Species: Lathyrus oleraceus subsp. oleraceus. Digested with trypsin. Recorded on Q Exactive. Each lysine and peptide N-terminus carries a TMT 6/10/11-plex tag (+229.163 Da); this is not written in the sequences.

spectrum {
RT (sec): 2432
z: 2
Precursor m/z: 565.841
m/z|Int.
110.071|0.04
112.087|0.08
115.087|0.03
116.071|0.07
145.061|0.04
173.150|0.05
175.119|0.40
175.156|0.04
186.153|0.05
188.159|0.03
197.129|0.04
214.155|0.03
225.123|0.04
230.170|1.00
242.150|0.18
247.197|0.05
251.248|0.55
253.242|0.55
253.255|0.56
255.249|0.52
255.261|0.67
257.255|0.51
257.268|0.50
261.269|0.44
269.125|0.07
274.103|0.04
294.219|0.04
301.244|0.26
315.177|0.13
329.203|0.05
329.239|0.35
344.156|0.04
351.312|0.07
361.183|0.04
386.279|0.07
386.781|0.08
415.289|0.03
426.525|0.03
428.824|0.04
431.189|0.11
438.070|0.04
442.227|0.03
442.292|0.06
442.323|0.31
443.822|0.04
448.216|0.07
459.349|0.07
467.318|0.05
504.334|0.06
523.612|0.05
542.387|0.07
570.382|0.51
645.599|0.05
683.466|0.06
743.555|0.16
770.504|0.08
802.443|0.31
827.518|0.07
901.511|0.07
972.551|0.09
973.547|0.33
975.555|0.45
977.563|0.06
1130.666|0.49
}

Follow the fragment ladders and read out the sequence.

The uncharged mass of the precursor at m/z 565.841 (2+) is 1129.667 Da.

From a start of water plus a proton (19.018), the y ions read from the C-terminal end:
y1 175.119: +156.101 = R
y(n) 361.183: +186.064 = possibly W, or A + D, or E + G (order not shown)
y(n) 448.216: +87.033 = S
y(n) 802.443: +354.227 = unidentified residues
MH+ exceeds the last y ion by 328.23, corresponding to V with the terminal +229.16

Start at 1.007 (a proton) and follow the b series from the N-terminus:
b1 329.239: +328.232 = V with the terminal +229.16
b2 442.323: +113.084 = L/I
b3 570.382: +128.059 = Q
b4 683.466: +113.084 = L/I
b5 770.504: +87.038 = S
b6 827.518: +57.014 = G
End of the b ladder to MH+ - H2O: 285.15 = possibly E + R, or V + W (order not shown)

Across the two ladders, b 827.518 to the complement of y 175.119: 129.04 = E

The matching peptide is VLQISGER; 1129.666 Da is its calculated mass. The steps do not tell L from I, so the letters chosen there are not shown by the ladders.

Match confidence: 99%
Identified fragments: R-NH3 immonium = 112.087; y1 = 175.119; whole tag = 230.170; internal-SGE = 274.103; a1 = 301.244; b1 = 329.239; y3-NH3 = 344.156; y3 = 361.183; y4-NH3 = 431.189; b2 = 442.323; y4 = 448.216; a3 = 542.387; b3 = 570.382; b4 = 683.466; b5 = 770.504; y7 = 802.443; b6 = 827.518